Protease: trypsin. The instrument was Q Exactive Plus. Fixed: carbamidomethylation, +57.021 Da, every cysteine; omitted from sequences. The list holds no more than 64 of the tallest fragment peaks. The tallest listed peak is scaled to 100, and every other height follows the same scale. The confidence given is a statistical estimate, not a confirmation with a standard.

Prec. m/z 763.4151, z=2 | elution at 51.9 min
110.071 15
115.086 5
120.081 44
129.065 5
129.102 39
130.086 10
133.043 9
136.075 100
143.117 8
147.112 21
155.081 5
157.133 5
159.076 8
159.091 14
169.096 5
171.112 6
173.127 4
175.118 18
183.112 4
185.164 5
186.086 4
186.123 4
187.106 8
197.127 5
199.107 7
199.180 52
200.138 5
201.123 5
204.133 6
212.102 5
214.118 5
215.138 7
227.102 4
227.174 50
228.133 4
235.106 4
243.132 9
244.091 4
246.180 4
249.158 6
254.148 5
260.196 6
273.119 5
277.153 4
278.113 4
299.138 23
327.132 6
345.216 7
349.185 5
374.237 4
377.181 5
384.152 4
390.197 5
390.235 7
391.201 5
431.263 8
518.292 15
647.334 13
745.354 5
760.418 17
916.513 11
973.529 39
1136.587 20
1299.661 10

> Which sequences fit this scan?
  LLYYGGVLESGQVK	very strong

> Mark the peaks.
y1-H2O: 129.102
y1-NH3: 130.086
imm(Y): 136.075
y1: 147.112
int. GQ: 186.086
a2: 199.180
int. QV-CO: 200.138
int. GGV: 214.118
int. LE-CO: 215.138
b2: 227.174
int. QV: 228.133
int. LE: 243.132
y2: 246.180
int. LY-CO: 249.158
int. SGQ: 273.119
int. LY: 277.153
int. YGG: 278.113
int. YY-CO: 299.138
int. YY: 327.132
y3: 374.237
int. YGGV: 377.181
int. YYG: 384.152
b3: 390.235
y4: 431.263
y5: 518.292
y6: 647.334
y7: 760.418
y9: 916.513
y10: 973.529
y11: 1136.587
y12: 1299.661

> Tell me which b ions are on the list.
b2 and b3.